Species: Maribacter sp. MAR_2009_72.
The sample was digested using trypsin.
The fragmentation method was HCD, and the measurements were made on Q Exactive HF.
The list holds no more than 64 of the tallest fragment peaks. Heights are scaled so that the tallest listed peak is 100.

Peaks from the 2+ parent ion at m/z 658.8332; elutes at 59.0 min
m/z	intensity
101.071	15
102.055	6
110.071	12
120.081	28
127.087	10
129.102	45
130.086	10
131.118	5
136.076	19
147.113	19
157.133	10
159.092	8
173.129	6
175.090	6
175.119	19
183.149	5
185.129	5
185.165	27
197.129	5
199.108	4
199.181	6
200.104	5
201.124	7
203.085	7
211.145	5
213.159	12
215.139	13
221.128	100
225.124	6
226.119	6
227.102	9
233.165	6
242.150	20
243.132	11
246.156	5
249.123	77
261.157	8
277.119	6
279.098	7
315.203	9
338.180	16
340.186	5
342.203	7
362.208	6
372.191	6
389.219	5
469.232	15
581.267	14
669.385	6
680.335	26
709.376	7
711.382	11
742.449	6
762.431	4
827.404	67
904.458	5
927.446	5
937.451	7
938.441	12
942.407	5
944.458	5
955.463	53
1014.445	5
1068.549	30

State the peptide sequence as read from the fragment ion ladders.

The neutral mass calculated from the precursor m/z 658.8332 and charge 2+ is 1315.652 Da.

y series, read from the C-terminus, starting from water plus a proton (19.018):
y1 175.119: +156.101 = R
y2 338.180: +163.061 = Y
y4 581.267: +243.087 = perhaps D + Q, or E + N, or G + W (order unknown)
y5 680.335: +99.068 = V
y6 827.404: +147.069 = F
y7 955.463: +128.059 = Q
y8 1068.549: +113.086 = L/I
Delta (MH+ - last y): 248.11 = perhaps F + T (order unknown)

Starting from a proton (1.007), the b series reads from the N-terminus:
b2 249.123: +248.116 = perhaps F + T (order unknown)
b3 362.208: +113.085 = L/I

So far the sequence reads {248.116}LQFV{243.087}YR, with masses in place of the unread parts. L stands for leucine or isoleucine, which have the same mass.

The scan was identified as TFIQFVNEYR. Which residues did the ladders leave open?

Gap 248.116 -> TF (248.116)
Gap 243.087 -> NE (243.086)
The whole peptide comes to 1315.656 Da, against 1315.652 measured.

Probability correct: 99%
What each peak is: a2 at 221.128; b2 at 249.123; y6 at 827.404; y7 at 955.463; y8 at 1068.549; imm(F) at 120.081; y5 at 680.335; int(IQ) at 242.150; imm(Y) at 136.076; y1 at 175.119; y2 at 338.180; y7-18^2 at 469.232; imm(Q) at 101.071; y4 at 581.267; y7-17 at 938.441; y7-18 at 937.451; imm(E) at 102.055; b3 at 362.208; int(FIQ) at 389.219